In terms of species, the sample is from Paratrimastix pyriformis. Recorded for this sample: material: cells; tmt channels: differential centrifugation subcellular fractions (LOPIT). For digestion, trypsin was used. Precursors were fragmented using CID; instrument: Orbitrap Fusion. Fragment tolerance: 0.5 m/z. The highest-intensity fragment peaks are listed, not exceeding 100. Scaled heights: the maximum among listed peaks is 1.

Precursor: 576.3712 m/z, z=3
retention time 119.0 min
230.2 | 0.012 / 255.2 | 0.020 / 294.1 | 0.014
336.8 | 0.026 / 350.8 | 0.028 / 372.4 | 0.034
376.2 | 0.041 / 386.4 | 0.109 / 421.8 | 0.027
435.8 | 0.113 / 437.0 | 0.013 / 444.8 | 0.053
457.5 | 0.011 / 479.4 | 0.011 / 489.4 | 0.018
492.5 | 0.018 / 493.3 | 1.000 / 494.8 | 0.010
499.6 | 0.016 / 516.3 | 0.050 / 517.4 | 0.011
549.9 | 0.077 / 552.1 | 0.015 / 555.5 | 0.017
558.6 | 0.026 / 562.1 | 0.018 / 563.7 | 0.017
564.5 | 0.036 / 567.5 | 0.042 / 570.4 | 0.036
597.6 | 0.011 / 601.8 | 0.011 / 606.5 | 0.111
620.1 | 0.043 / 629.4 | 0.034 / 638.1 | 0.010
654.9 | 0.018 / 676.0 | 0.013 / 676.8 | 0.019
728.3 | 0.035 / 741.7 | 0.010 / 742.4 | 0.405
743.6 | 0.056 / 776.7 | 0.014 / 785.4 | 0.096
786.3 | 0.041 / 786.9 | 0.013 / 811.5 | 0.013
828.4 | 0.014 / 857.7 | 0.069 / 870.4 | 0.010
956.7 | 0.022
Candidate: [TMT6plex]-K[TMT6plex]LAVN[Deamidated]LIPFPR [0.99]
Modifications: a TMT 6/10/11-plex tag on the N-terminus, a TMT 6/10/11-plex tag on K1 and deamidation on N5
Chemical formula: C77[13C]8H141N17[15N]2O18
Matched intensity: 66%
Neutral mass: 1726.092 Da
Marked peaks:
- y4, 516.3
- y5, 629.4
- y6, 742.4
- y8, 956.7
- b2^2, 350.8
- b3^2, 386.4
- b4^2, 435.8
- b5^2, 493.3
- b6^2, 549.9
- b7^2, 606.5
- y2-NH3, 255.2
- y4+i, 517.4